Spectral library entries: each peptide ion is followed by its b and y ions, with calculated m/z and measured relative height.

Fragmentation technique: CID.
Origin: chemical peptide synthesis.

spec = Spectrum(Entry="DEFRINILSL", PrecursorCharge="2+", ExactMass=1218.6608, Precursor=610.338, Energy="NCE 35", peak_mz=[219.134, 245.077, 331.169, 332.218, 388.190, 392.145, 414.769, 444.732, 445.302, 488.303, 501.274, 544.790, 548.246, 552.824, 559.345, 661.330, 672.429, 775.373, 828.530, 888.457, 975.599, 1001.541, 1088.573], abundance=[33, 9, 1, 34, 1, 4, 2, 9, 15, 16, 29, 99, 19, 11, 18, 22, 16, 26, 9, 100, 23, 93, 12], assignment=["y2", "b2", "b5²⁺", "y3", "b6²⁺", "b3", "y7²⁺", "b7²⁺", "y4", "y8²⁺", "b8²⁺", "b9²⁺", "b4", "y9²⁺", "y5", "b5", "y6", "b6", "y7", "b7", "y8", "b8", "b9"])

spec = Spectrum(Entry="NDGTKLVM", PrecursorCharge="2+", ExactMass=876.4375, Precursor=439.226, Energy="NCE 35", peak_mz=[150.058, 230.077, 249.127, 287.099, 324.691, 362.211, 364.701, 382.205, 388.146, 490.306, 516.241, 591.353, 629.325, 648.375, 728.394, 763.402], abundance=[46, 38, 12, 4, 1, 4, 19, 9, 12, 14, 3, 8, 18, 77, 100, 6], assignment=["y1", "b2", "y2", "b3", "y6²⁺", "y3", "b7²⁺", "y7²⁺", "b4", "y4", "b5", "y5", "b6", "y6", "b7", "y7"])

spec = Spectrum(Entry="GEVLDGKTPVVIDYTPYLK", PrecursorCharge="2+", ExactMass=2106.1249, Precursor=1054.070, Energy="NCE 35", peak_mz=[514.251, 520.313, 571.272, 604.848, 621.361, 654.366, 662.361, 699.367, 704.890, 768.937, 784.424, 794.417, 797.448, 800.415, 842.943, 854.961, 897.468, 899.451, 911.503, 924.475, 961.038, 981.017, 996.536, 1012.535, 1025.559, 1095.604, 1111.603, 1208.688, 1210.672, 1307.725, 1323.715, 1408.772, 1486.779, 1536.867, 1587.826, 1593.889, 1708.916, 1961.027], abundance=[6, 22, 4, 3, 6, 1, 1, 10, 3, 4, 31, 3, 18, 44, 6, 10, 1, 19, 8, 6, 21, 8, 6, 17, 6, 7, 11, 10, 4, 100, 17, 58, 4, 6, 15, 10, 6, 3], assignment=["b5", "y4", "b6", "b12²⁺", "y5", "y11²⁺", "b13²⁺", "b7", "y12²⁺", "y13²⁺", "y6", "b15²⁺", "y14²⁺", "b8", "b16²⁺", "y15²⁺", "b9", "y7", "y16²⁺", "b17²⁺", "y17²⁺", "b18²⁺", "b10", "y8", "y18²⁺", "b11", "y9", "b12", "y10", "y11", "b13", "y12", "b14", "y13", "b15", "y14", "y15", "b18"])

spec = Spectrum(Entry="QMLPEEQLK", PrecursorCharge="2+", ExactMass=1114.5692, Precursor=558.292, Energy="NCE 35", peak_mz=[260.197, 372.200, 373.190, 388.255, 494.263, 517.298, 599.286, 646.341, 743.393, 856.477, 969.471], abundance=[8, 100, 21, 5, 1, 7, 1, 5, 99, 17, 2], assignment=["y2", "y6²⁺", "b3", "y3", "y8²⁺", "y4", "b5", "y5", "y6", "y7", "b8"])

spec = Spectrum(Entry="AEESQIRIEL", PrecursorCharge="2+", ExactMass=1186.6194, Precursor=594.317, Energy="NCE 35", peak_mz=[201.087, 261.145, 330.130, 374.229, 407.706, 417.162, 464.248, 494.277, 528.770, 530.330, 545.220, 558.798, 643.414, 658.304, 771.472, 814.405, 858.504, 927.489, 987.547, 1056.532], abundance=[6, 4, 5, 7, 2, 3, 5, 7, 100, 31, 14, 2, 24, 16, 5, 19, 9, 23, 9, 7], assignment=["b2", "y2", "b3", "y3", "b7²⁺", "b4", "b8²⁺", "y8²⁺", "b9²⁺", "y4", "b5", "y9²⁺", "y5", "b6", "y6", "b7", "y7", "b8", "y8", "b9"])

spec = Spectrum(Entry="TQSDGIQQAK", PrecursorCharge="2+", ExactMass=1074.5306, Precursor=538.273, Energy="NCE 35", peak_mz=[218.150, 230.114, 317.146, 346.208, 423.719, 432.173, 474.267, 489.194, 587.351, 602.278, 644.373, 730.337, 759.400, 846.432, 858.395, 929.432], abundance=[2, 33, 6, 4, 2, 8, 16, 4, 2, 4, 13, 1, 13, 100, 4, 4], assignment=["y2", "b2", "b3", "y3", "y8²⁺", "b4", "y4", "b5", "y5", "b6", "y6", "b7", "y7", "y8", "b8", "b9"])

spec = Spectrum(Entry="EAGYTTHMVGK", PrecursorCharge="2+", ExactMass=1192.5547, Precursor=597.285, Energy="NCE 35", peak_mz=[201.087, 204.134, 258.108, 303.203, 387.202, 421.172, 434.243, 468.734, 497.245, 522.219, 524.232, 532.763, 571.302, 672.350, 760.326, 773.397, 891.367, 936.461, 990.435, 993.482, 1047.456], abundance=[2, 24, 5, 14, 5, 5, 23, 12, 95, 4, 2, 37, 27, 39, 8, 100, 13, 10, 37, 27, 13], assignment=["b2", "y2", "b3", "y3", "y7²⁺", "b4", "y4", "y8²⁺", "y9²⁺", "b5", "b10²⁺", "y10²⁺", "y5", "y6", "b7", "y7", "b8", "y8", "b9", "y9", "b10"])

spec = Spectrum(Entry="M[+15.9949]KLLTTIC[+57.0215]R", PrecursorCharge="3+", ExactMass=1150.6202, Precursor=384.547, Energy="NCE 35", peak_mz=[224.620, 275.144, 302.180, 325.668, 335.150, 352.704, 409.246, 448.234, 502.306, 549.281, 603.353, 704.401], abundance=[30, 70, 60, 30, 100, 40, 30, 80, 20, 60, 30, 20], assignment=["y3²⁺", "y4²⁺", "b5²⁺", "y5²⁺", "y2", "b6²⁺", "b7²⁺", "y3", "b4", "y4", "b5", "b6"])

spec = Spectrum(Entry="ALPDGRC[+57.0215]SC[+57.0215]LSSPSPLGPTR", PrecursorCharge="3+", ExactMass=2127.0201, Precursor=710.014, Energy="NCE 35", peak_mz=[276.167, 320.692, 373.219, 412.735, 430.241, 454.230, 456.251, 509.216, 543.325, 565.758, 609.274, 610.331, 636.324, 640.378, 652.790, 679.840, 701.316, 727.410, 744.832, 793.359, 824.462, 837.906, 849.901, 866.417, 878.411, 911.495, 923.930, 926.938, 972.457, 998.527, 1028.999, 1217.540, 1304.572], abundance=[3, 6, 6, 29, 13, 10, 16, 6, 13, 29, 23, 6, 6, 23, 52, 16, 23, 6, 6, 23, 68, 3, 13, 6, 6, 13, 3, 3, 100, 16, 3, 3, 13], assignment=["y2", "y6²⁺", "y3", "y8²⁺", "y4", "b5", "y9²⁺", "b9²⁺", "y5", "b10²⁺", "b11²⁺", "b6", "y12²⁺", "y6", "b12²⁺", "y13²⁺", "b13²⁺", "y7", "b14²⁺", "b15²⁺", "y8", "y15²⁺", "b16²⁺", "y16²⁺", "b17²⁺", "y9", "y17²⁺", "b18²⁺", "y18²⁺", "y10", "y19²⁺", "b11", "b12"])